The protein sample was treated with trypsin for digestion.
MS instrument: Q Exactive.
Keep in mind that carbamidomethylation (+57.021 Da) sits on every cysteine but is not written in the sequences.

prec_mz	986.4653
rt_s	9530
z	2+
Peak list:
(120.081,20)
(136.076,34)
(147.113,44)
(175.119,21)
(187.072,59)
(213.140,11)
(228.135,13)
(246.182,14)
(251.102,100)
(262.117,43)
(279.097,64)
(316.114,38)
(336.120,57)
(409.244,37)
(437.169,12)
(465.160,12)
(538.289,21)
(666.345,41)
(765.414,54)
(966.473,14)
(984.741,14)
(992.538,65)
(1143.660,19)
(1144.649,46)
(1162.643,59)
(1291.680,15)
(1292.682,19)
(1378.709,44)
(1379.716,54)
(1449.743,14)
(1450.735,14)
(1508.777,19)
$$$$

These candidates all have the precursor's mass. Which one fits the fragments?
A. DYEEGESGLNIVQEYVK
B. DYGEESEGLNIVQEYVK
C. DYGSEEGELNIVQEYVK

Option B: DYGEESEGLNIVQEYVK. Match counts for b and y ions: 10 for A, 13 for B and 10 for C.

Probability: 0.99
Fragment assignments:
* 136.08 = imm(Y)
* 147.11 = y_1
* 187.07 = internal GE
* 228.14 = internal LN
* 246.18 = y_2
* 251.10 = a_2
* 279.10 = b_2
* 316.11 = internal GEE
* 336.12 = b_3
* 409.24 = y_3
* 437.17 = a_4
* 465.16 = b_4
* 538.29 = y_4
* 666.35 = y_5
* 765.41 = y_6
* 992.54 = y_8
* 1144.65 = y_10-H2O
* 1162.64 = y_10
* 1291.68 = y_11
* 1292.68 = y_11 iso1
* 1378.71 = y_12
* 1379.72 = y_12 iso1